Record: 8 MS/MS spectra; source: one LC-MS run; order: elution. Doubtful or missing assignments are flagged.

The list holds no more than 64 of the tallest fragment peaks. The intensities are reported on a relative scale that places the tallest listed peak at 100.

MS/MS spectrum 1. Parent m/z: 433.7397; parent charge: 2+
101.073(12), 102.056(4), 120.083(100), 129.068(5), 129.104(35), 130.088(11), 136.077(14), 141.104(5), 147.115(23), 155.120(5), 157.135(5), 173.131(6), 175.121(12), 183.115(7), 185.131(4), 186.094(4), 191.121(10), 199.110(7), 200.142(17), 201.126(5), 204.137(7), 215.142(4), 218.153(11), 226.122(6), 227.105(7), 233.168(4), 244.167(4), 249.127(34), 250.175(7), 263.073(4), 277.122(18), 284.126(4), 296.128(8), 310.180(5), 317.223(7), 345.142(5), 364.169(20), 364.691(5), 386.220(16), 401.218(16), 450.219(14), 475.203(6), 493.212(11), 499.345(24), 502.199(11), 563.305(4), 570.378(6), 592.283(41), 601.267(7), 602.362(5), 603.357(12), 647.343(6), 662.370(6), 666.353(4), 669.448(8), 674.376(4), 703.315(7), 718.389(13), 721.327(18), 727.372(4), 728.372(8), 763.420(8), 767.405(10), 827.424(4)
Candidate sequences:
#1 VTDQIYK - toss-up
#2 SIQDLYK - long shot
Different peptides fit this precursor.
Peak assignments (top candidate):
101.073(12) (imm. Q), 102.056(4) (?), 120.083(100) (?), 129.068(5) (?), 129.104(35) (y1-H2O+), 130.088(11) (y1-NH3+), 136.077(14) (imm. Y), 141.104(5) (?), 147.115(23) (y1+), 155.120(5) (?), 157.135(5) (?), 173.131(6) (a2+), 175.121(12) (?), 183.115(7) (b2-H2O+), 185.131(4) (?), 186.094(4) (?), 191.121(10) (?), 199.110(7) (?), 200.142(17) (?), 201.126(5) (b2+), 204.137(7) (?), 215.142(4) (?), 218.153(11) (?), 226.122(6) (?), 227.105(7) (?), 233.168(4) (?), 244.167(4) (?), 249.127(34) (?), 250.175(7) (?), 263.073(4) (?), 277.122(18) (?), 284.126(4) (?), 296.128(8) (?), 310.180(5) (y2+), 317.223(7) (?), 345.142(5) (?), 364.169(20) (?), 364.691(5) (?), 386.220(16) (?), 401.218(16) (?), 450.219(14) (?), 475.203(6) (?), 493.212(11) (?), 499.345(24) (?), 502.199(11) (?), 563.305(4) (?), 570.378(6) (?), 592.283(41) (?), 601.267(7) (?), 602.362(5) (?), 603.357(12) (?), 647.343(6) (?), 662.370(6) (?), 666.353(4) (y5+), 669.448(8) (?), 674.376(4) (?), 703.315(7) (?), 718.389(13) (?), 721.327(18) (?), 727.372(4) (?), 728.372(8) (?), 763.420(8) (?), 767.405(10) (y6+), 827.424(4) (?)
Looks chimeric with: FEVEC[Carbamidomethyl]GK, charge 2, m/z 434.70; its peaks: y2+ 204.137, b2+ 277.122, y3+ 364.169, y4+ 493.212, y5+ 592.283, y6+ 721.327

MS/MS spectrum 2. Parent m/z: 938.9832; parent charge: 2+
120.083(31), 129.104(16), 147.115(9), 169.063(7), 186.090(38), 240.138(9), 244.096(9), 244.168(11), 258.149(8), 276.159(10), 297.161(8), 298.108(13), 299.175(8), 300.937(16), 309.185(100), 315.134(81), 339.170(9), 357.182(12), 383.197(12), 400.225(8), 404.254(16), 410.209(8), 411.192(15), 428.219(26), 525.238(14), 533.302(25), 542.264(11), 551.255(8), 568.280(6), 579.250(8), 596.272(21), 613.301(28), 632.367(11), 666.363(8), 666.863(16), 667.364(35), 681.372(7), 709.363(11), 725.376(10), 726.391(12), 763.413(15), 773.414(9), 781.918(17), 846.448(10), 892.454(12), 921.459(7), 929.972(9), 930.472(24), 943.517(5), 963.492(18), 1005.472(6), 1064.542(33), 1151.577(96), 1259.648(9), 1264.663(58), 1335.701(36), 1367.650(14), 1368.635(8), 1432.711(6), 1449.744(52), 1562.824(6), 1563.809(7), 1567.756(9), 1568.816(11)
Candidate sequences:
#1 ANELNALSTAEMVEKEK - near certain
Peak assignments:
120.083(31) (?), 129.104(16) (y1-H2O+), 147.115(9) (y1+), 169.063(7) (b2-NH3+), 186.090(38) (b2+), 240.138(9) (?), 244.096(9) (internal NE), 244.168(11) (?), 258.149(8) (y2-H2O+), 276.159(10) (y2+), 297.161(8) (?), 298.108(13) (b3-NH3+), 299.175(8) (internal LNA), 300.937(16) (?), 309.185(100) (?), 315.134(81) (b3+), 339.170(9) (internal NEL-H2O), 357.182(12) (internal NEL), 383.197(12) (?), 400.225(8) (a4+), 404.254(16) (y3+), 410.209(8) (b4-H2O+), 411.192(15) (b4-NH3+), 428.219(26) (b4+), 525.238(14) (b5-NH3+), 533.302(25) (y4+), 542.264(11) (b5+), 551.255(8) (?), 568.280(6) (?), 579.250(8) (?), 596.272(21) (b6-NH3+), 613.301(28) (b6+), 632.367(11) (y5+), 666.363(8) (?), 666.863(16) (?), 667.364(35) (?), 681.372(7) (?), 709.363(11) (b7-NH3+), 725.376(10) (y13++), 726.391(12) (b7+), 763.413(15) (y6+), 773.414(9) (?), 781.918(17) (y14++), 846.448(10) (y15++), 892.454(12) (y7+), 921.459(7) (?), 929.972(9) (precursor-H2O++), 930.472(24) (precursor-NH3++), 943.517(5) (?), 963.492(18) (y8+), 1005.472(6) (?), 1064.542(33) (y9+), 1151.577(96) (y10+), 1259.648(9) (?), 1264.663(58) (y11+), 1335.701(36) (y12+), 1367.650(14) (?), 1368.635(8) (?), 1432.711(6) (y13-NH3+), 1449.744(52) (y13+), 1562.824(6) (y14+), 1563.809(7) (?), 1567.756(9) (?), 1568.816(11) (?)

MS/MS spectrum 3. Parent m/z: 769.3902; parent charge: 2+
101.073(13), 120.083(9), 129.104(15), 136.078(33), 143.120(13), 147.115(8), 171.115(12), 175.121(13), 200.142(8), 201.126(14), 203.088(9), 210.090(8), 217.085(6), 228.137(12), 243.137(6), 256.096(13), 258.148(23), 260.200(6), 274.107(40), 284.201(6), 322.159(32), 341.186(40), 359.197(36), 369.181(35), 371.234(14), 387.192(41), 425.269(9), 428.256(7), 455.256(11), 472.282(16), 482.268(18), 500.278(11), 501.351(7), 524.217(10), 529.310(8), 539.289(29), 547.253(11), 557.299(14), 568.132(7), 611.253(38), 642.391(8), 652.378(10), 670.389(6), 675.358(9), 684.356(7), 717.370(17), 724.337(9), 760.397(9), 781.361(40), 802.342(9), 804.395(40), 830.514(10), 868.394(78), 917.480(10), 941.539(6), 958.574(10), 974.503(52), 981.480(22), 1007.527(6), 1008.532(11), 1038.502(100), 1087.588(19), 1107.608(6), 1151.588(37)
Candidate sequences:
#1 ESGLLGLSGISSDM[Oxidation]R - near certain
Peak assignments:
101.073(13) (?), 120.083(9) (?), 129.104(15) (?), 136.078(33) (?), 143.120(13) (internal GL-CO), 147.115(8) (?), 171.115(12) (internal GL), 175.121(13) (y1+), 200.142(8) (?), 201.126(14) (internal LS), 203.088(9) (?), 210.090(8) (?), 217.085(6) (b2+), 228.137(12) (?), 243.137(6) (?), 256.096(13) (b3-H2O+), 258.148(23) (internal SGL), 260.200(6) (?), 274.107(40) (b3+), 284.201(6) (internal GLL), 322.159(32) (y2+), 341.186(40) (?), 359.197(36) (a4+), 369.181(35) (b4-H2O+), 371.234(14) (internal SGLL), 387.192(41) (b4+), 425.269(9) (?), 428.256(7) (?), 455.256(11) (?), 472.282(16) (a5+), 482.268(18) (b5-H2O+), 500.278(11) (b5+), 501.351(7) (?), 524.217(10) (y4+), 529.310(8) (?), 539.289(29) (b6-H2O+), 547.253(11) (y5-CH4SO+), 557.299(14) (b6+), 568.132(7) (?), 611.253(38) (y5+), 642.391(8) (a7+), 652.378(10) (b7-H2O+), 670.389(6) (b7+), 675.358(9) (?), 684.356(7) (?), 717.370(17) (?), 724.337(9) (y6+), 760.397(9) (?), 781.361(40) (y7+), 802.342(9) (?), 804.395(40) (y8-CH4SO+), 830.514(10) (?), 868.394(78) (y8+), 917.480(10) (y9-CH4SO+), 941.539(6) (?), 958.574(10) (?), 974.503(52) (y10-CH4SO+), 981.480(22) (y9+), 1007.527(6) (?), 1008.532(11) (?), 1038.502(100) (y10+), 1087.588(19) (y11-CH4SO+), 1107.608(6) (?), 1151.588(37) (y11+)

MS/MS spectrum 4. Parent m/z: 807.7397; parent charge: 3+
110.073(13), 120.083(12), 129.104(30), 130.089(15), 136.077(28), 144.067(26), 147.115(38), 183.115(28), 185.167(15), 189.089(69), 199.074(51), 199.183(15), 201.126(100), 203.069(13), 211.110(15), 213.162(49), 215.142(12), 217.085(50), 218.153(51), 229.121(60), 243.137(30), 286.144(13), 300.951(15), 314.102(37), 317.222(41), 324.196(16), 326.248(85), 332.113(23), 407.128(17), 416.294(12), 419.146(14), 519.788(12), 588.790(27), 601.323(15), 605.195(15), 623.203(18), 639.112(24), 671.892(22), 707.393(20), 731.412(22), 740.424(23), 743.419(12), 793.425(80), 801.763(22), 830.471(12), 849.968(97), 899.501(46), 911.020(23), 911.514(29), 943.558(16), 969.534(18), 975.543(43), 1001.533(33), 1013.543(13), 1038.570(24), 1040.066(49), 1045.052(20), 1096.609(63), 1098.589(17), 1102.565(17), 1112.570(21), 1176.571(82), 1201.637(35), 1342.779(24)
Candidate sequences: no confident match

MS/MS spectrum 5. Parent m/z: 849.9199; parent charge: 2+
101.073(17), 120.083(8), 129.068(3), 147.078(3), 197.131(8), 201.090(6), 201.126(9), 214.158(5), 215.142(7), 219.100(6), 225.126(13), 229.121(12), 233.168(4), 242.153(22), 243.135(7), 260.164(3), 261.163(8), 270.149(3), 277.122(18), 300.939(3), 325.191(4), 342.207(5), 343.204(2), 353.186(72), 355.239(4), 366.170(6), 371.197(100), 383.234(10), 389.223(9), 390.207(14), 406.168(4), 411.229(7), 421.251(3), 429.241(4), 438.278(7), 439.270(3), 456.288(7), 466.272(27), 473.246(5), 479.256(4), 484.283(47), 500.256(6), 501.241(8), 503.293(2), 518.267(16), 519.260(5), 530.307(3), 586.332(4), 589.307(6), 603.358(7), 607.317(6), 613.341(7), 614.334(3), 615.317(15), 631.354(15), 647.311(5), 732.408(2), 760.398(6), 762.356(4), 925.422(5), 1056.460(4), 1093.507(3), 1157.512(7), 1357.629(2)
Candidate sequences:
#1 DLLSLTMYM[Oxidation]PQNEK - very likely
Peak assignments:
101.073(17) (imm. Q), 120.083(8) (?), 129.068(3) (?), 147.078(3) (?), 197.131(8) (?), 201.090(6) (?), 201.126(9) (a2+), 214.158(5) (?), 215.142(7) (?), 219.100(6) (?), 225.126(13) (?), 229.121(12) (b2+), 233.168(4) (?), 242.153(22) (?), 243.135(7) (?), 260.164(3) (?), 261.163(8) (?), 270.149(3) (?), 277.122(18) (?), 300.939(3) (?), 325.191(4) (?), 342.207(5) (b3+), 343.204(2) (?), 353.186(72) (?), 355.239(4) (?), 366.170(6) (?), 371.197(100) (?), 383.234(10) (?), 389.223(9) (?), 390.207(14) (y3+), 406.168(4) (?), 411.229(7) (b4-H2O+), 421.251(3) (?), 429.241(4) (b4+), 438.278(7) (?), 439.270(3) (?), 456.288(7) (?), 466.272(27) (?), 473.246(5) (?), 479.256(4) (?), 484.283(47) (?), 500.256(6) (y4-H2O+), 501.241(8) (y4-NH3+), 503.293(2) (?), 518.267(16) (y4+), 519.260(5) (?), 530.307(3) (?), 586.332(4) (?), 589.307(6) (?), 603.358(7) (?), 607.317(6) (?), 613.341(7) (?), 614.334(3) (?), 615.317(15) (y5+), 631.354(15) (?), 647.311(5) (?), 732.408(2) (?), 760.398(6) (?), 762.356(4) (y6+), 925.422(5) (y7+), 1056.460(4) (y8+), 1093.507(3) (y9-CH4SO+), 1157.512(7) (y9+), 1357.629(2) (y11+)

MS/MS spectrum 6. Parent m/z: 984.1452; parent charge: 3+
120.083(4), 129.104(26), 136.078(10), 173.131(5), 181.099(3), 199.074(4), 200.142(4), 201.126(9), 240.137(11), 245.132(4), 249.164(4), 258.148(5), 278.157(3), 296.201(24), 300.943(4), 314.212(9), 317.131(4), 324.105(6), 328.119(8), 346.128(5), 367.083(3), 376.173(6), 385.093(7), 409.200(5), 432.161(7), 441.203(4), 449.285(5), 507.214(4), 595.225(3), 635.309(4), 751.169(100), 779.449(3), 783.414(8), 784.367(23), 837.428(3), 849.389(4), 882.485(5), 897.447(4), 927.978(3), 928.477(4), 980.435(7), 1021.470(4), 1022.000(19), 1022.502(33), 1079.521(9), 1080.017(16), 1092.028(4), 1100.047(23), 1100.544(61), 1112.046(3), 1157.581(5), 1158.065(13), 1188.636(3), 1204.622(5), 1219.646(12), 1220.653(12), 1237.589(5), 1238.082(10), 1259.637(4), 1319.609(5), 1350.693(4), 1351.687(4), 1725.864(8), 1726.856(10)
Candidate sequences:
#1 ISLYC[Carbamidomethyl]GVDPTGDSMHIGHLIPFMMMK - very likely
Peak assignments:
120.083(4) (imm. F), 129.104(26) (y1-H2O+), 136.078(10) (imm. Y), 173.131(5) (a2+), 181.099(3) (?), 199.074(4) (?), 200.142(4) (?), 201.126(9) (b2+), 240.137(11) (?), 245.132(4) (?), 249.164(4) (?), 258.148(5) (?), 278.157(3) (y2+), 296.201(24) (b3-H2O+), 300.943(4) (?), 314.212(9) (b3+), 317.131(4) (internal C[Carbamidomethyl]GV), 324.105(6) (?), 328.119(8) (?), 346.128(5) (?), 367.083(3) (?), 376.173(6) (internal PFM), 385.093(7) (?), 409.200(5) (y3+), 432.161(7) (internal C[Carbamidomethyl]GVD), 441.203(4) (?), 449.285(5) (?), 507.214(4) (internal PFMM), 595.225(3) (?), 635.309(4) (?), 751.169(100) (?), 779.449(3) (?), 783.414(8) (?), 784.367(23) (y6+), 837.428(3) (?), 849.389(4) (?), 882.485(5) (?), 897.447(4) (y7+), 927.978(3) (?), 928.477(4) (?), 980.435(7) (?), 1021.470(4) (?), 1022.000(19) (y18++), 1022.502(33) (y18++ isotope), 1079.521(9) (y19++), 1080.017(16) (y19++ isotope), 1092.028(4) (?), 1100.047(23) (?), 1100.544(61) (?), 1112.046(3) (?), 1157.581(5) (?), 1158.065(13) (?), 1188.636(3) (?), 1204.622(5) (y10+), 1219.646(12) (?), 1220.653(12) (?), 1237.589(5) (y22++), 1238.082(10) (y22++ isotope), 1259.637(4) (?), 1319.609(5) (?), 1350.693(4) (?), 1351.687(4) (?), 1725.864(8) (?), 1726.856(10) (?)

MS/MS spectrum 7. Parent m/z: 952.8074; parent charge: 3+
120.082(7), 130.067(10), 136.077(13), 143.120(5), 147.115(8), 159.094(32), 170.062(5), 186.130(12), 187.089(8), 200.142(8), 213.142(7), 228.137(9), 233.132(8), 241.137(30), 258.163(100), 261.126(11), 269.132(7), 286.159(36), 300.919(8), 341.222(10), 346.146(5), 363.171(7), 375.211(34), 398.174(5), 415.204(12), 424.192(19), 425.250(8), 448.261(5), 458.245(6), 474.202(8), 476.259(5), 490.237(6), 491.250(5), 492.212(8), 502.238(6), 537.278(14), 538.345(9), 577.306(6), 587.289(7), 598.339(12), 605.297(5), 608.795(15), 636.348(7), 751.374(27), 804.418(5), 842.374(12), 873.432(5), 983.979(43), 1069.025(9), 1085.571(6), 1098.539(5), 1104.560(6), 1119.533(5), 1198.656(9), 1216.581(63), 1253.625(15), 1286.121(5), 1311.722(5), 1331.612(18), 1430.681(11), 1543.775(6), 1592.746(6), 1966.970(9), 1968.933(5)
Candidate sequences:
#1 WVESFAGIPYYLVDPGEEWKDPMK - near certain
Peak assignments:
120.082(7) (imm. F), 130.067(10) (?), 136.077(13) (imm. Y), 143.120(5) (?), 147.115(8) (y1+), 159.094(32) (imm. W), 170.062(5) (?), 186.130(12) (?), 187.089(8) (?), 200.142(8) (?), 213.142(7) (?), 228.137(9) (?), 233.132(8) (internal PY-CO), 241.137(30) (?), 258.163(100) (a2+), 261.126(11) (internal PY), 269.132(7) (?), 286.159(36) (b2+), 300.919(8) (?), 341.222(10) (?), 346.146(5) (?), 363.171(7) (internal SFAG), 375.211(34) (y3+), 398.174(5) (?), 415.204(12) (b3+), 424.192(19) (internal PYY), 425.250(8) (?), 448.261(5) (?), 458.245(6) (?), 474.202(8) (?), 476.259(5) (?), 490.237(6) (y4+), 491.250(5) (?), 492.212(8) (?), 502.238(6) (b4+), 537.278(14) (internal IPYY), 538.345(9) (?), 577.306(6) (?), 587.289(7) (?), 598.339(12) (?), 605.297(5) (?), 608.795(15) (y10++), 636.348(7) (internal PYYLV), 751.374(27) (internal PYYLVD), 804.418(5) (y6+), 842.374(12) (?), 873.432(5) (?), 983.979(43) (y16++), 1069.025(9) (y18++), 1085.571(6) (?), 1098.539(5) (?), 1104.560(6) (y19++), 1119.533(5) (y9+), 1198.656(9) (?), 1216.581(63) (y10+), 1253.625(15) (?), 1286.121(5) (y22++), 1311.722(5) (?), 1331.612(18) (y11+), 1430.681(11) (y12+), 1543.775(6) (y13+), 1592.746(6) (?), 1966.970(9) (?), 1968.933(5) (?)

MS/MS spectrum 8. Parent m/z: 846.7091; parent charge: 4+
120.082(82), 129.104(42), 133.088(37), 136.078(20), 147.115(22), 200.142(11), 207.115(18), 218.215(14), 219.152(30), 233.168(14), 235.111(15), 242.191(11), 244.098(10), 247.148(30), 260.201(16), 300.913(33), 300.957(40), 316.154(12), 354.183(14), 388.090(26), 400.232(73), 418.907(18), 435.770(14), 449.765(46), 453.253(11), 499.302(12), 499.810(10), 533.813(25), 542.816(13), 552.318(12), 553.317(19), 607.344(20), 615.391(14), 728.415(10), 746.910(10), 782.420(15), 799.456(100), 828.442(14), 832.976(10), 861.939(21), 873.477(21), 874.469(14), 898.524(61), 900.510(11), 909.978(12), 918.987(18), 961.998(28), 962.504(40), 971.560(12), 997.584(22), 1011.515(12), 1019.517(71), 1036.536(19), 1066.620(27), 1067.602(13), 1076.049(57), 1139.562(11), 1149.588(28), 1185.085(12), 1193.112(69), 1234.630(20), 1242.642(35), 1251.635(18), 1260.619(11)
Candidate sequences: unassigned

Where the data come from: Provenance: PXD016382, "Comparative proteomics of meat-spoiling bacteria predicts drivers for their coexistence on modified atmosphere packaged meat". Conditions of this sample: material: bacterial cells; medium: meat simulation medium; time: exponential growth phase. Proteins were proteolysed with trypsin. Fragmentation by HCD; spectra measured on Q Exactive HF-X.